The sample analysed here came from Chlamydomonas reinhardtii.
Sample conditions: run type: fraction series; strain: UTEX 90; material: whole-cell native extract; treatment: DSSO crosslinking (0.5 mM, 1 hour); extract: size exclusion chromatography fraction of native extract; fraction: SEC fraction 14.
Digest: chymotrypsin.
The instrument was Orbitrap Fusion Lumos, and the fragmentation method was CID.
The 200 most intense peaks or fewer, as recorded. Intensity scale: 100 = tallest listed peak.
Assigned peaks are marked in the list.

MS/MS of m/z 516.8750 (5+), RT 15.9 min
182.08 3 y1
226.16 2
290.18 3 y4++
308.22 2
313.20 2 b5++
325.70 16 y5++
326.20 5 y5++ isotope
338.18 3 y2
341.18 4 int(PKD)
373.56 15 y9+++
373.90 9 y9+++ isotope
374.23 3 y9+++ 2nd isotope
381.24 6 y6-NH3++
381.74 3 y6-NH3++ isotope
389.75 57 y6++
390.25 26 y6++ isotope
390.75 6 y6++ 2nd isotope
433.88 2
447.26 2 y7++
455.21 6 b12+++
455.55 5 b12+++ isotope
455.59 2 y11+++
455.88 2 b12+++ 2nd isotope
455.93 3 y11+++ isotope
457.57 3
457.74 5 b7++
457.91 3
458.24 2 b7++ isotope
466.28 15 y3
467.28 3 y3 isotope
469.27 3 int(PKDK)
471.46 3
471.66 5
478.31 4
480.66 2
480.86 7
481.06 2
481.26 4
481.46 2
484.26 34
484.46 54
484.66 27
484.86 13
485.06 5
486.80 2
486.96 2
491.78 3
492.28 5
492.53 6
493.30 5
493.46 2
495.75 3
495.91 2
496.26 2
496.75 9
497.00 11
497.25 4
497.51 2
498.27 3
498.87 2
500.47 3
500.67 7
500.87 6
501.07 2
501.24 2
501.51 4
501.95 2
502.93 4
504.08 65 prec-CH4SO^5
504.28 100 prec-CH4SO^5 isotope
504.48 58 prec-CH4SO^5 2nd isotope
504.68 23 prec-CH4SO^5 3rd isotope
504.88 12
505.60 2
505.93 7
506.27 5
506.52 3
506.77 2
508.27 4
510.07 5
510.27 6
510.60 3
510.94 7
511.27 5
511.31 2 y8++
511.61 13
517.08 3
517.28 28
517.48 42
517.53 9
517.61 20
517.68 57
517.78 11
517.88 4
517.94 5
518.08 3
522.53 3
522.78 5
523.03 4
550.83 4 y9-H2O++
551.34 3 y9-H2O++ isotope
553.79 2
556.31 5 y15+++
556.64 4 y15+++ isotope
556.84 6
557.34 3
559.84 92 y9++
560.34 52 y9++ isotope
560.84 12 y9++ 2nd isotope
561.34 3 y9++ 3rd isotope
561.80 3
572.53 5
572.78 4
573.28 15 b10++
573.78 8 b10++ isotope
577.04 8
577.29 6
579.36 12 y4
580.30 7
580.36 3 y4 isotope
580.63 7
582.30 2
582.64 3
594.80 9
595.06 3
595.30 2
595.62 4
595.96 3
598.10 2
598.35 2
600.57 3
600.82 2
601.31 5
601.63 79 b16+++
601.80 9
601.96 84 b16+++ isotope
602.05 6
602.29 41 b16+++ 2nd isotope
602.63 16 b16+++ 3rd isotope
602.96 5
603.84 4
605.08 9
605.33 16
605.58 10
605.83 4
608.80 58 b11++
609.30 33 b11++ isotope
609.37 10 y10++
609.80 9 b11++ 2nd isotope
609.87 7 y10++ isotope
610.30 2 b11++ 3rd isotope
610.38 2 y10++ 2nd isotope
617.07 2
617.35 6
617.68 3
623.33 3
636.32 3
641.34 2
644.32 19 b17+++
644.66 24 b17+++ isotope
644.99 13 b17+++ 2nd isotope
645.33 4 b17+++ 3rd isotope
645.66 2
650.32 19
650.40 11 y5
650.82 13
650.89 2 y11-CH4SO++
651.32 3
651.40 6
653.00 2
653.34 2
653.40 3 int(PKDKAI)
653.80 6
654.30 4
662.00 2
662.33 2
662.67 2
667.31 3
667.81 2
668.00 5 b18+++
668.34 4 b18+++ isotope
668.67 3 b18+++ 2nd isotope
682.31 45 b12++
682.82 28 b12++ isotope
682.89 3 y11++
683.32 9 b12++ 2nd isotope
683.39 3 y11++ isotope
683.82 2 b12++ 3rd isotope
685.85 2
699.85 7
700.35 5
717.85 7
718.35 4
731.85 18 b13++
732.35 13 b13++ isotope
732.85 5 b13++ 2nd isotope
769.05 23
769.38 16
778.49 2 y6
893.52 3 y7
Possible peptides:
  VNRVRC[Carbamidomethyl]ESSGAM[Oxidation]VPKDKAIKRY (0.99)
Modified residues: carbamidomethylation on C6 and oxidation on M12
Share of listed intensity explained: 59%
Cleavages seen: 14 of 21
Source protein: 40S ribosomal protein S26 (CHLRE_16g682300v5, A0A2K3CV04)
Position in protein: 18-39
Protein's organism: Chlamydomonas reinhardtii
Residues the ladder does not order: V1-R5, C6-E7, S8-G10